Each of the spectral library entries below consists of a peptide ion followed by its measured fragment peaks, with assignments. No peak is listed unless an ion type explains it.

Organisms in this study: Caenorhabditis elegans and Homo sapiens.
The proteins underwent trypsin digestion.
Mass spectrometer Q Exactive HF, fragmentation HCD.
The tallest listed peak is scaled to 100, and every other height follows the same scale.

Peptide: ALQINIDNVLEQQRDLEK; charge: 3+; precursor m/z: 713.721
147.1129: 38 "y1"
157.1338: 100 "a2"
185.1286: 58 "b2"
185.1652: 15 "VL-CO internal"
200.1394: 37 "IN-CO internal"
213.1608: 19 "VL internal"
214.1546: 26 "LQ-CO internal"
228.1345: 42 "IN internal"
230.0769: 17 "DN internal"
242.1497: 27 "LQ internal"
258.1452: 21 "y2-H2O"
276.1577: 16 "y2"
313.1875: 54 "b3"
329.1453: 16 "DNV internal"
343.1617: 15 "NID internal"
660.3611: 11 "y5"
686.3706: 20 "y11++"
743.8772: 36 "y12++"
788.4290: 15 "y6"
800.4257: 20 "y13++"
848.9282: 11 "y14-NH3++"
857.4427: 42 "y14++"
899.4499: 13 "y7-NH3"
913.9835: 33 "y15++"
916.4965: 21 "y7"
969.4995: 18 "y16-NH3++"
1045.5326: 33 "y8"
1158.6132: 38 "y9"
1371.7375: 13 "y11"
1486.7572: 19 "y12"
Probability correct: 0.99

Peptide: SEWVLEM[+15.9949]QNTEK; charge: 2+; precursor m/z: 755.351
129.1028: 51 "y1-H2O"
130.0862: 29 "y1-NH3"
147.1129: 47 "y1"
159.0912: 100 "imm. W"
189.0871: 14 "a2"
217.0816: 25 "b2"
403.1606: 30 "b3"
502.2277: 12 "b4"
766.3463: 10 "y6"
895.3782: 11 "y7"
944.4722: 13 "y8-CH4SO"
1008.4686: 23 "y8"
Probability correct: 0.99

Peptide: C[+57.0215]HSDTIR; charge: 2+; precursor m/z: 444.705
86.0971: 42 "imm. L/I"
110.0718: 100 "imm. H"
112.0873: 5 "imm. R-NH3"
158.0925: 8 "y1-NH3"
175.1192: 25 "y1"
197.1292: 3 "TI-H2O internal"
215.1390: 5 "TI internal"
217.0828: 3 "DT internal"
225.0992: 6 "HS internal"
270.1019: 4 "a2"
271.1762: 5 "y2-NH3"
280.0869: 8 "b2-H2O"
288.2031: 27 "y2"
298.0970: 18 "b2"
355.6824: 17 "y6-H2O++"
364.6881: 25 "y6++"
385.1291: 4 "b3"
435.6947: 6 "parent-H2O++"
504.2787: 14 "y4"
573.2978: 3 "y5-H2O"
591.3105: 51 "y5"
Probability correct: 0.99

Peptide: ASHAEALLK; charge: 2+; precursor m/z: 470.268
84.0451: 16 "imm. E-H2O"
84.0815: 46 "imm. K-NH3"
86.0971: 100 "imm. L/I"
102.0552: 17 "imm. E"
110.0717: 46 "imm. H"
129.1024: 62 "y1-H2O"
130.0865: 45 "y1-NH3"
131.0815: 8 "a2"
147.1129: 70 "y1"
159.0767: 7 "b2"
260.1971: 20 "y2"
272.1233: 9 "AEA internal"
278.1248: 7 "b3-H2O"
296.1352: 13 "b3"
314.1696: 6 "EAL internal"
391.2327: 27 "y7++"
409.1818: 7 "HAEA internal"
434.7479: 10 "y8++"
496.2171: 11 "b5"
549.2436: 6 "b6-H2O"
567.2535: 22 "b6"
573.3618: 6 "y5"
644.3978: 16 "y6"
662.3215: 10 "b7-H2O"
680.3357: 9 "b7"
Probability correct: 0.99